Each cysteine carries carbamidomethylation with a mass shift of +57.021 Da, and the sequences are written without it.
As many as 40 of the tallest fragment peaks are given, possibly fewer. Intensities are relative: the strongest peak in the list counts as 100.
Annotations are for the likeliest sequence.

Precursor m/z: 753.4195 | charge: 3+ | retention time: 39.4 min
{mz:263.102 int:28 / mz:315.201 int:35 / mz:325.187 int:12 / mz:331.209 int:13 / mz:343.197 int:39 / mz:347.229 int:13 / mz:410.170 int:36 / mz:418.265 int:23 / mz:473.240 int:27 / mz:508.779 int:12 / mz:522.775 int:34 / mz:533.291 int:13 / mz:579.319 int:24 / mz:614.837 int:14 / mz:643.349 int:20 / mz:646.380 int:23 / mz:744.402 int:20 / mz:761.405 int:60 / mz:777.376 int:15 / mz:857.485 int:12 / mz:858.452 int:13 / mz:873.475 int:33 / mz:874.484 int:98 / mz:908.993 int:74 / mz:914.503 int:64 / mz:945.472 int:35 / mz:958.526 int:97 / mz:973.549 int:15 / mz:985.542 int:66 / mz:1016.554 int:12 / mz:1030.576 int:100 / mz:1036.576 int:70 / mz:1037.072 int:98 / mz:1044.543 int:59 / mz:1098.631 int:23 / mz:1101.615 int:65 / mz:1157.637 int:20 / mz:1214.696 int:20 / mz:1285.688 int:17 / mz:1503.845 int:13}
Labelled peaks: none
Candidate: unknown

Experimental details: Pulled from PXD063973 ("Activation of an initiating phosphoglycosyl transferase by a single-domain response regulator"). The sample was sourced from Myxococcus xanthus DK 1622. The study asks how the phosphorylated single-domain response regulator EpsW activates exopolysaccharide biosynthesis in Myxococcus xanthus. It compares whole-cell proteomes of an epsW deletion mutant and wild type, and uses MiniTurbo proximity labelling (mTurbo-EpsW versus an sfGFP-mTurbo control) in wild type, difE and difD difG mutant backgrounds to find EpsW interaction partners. Recorded for this sample: strain: DK1622 background; material: cells. Digestion: trypsin. Instrument = Orbitrap Exploris 480; fragmentation = HCD.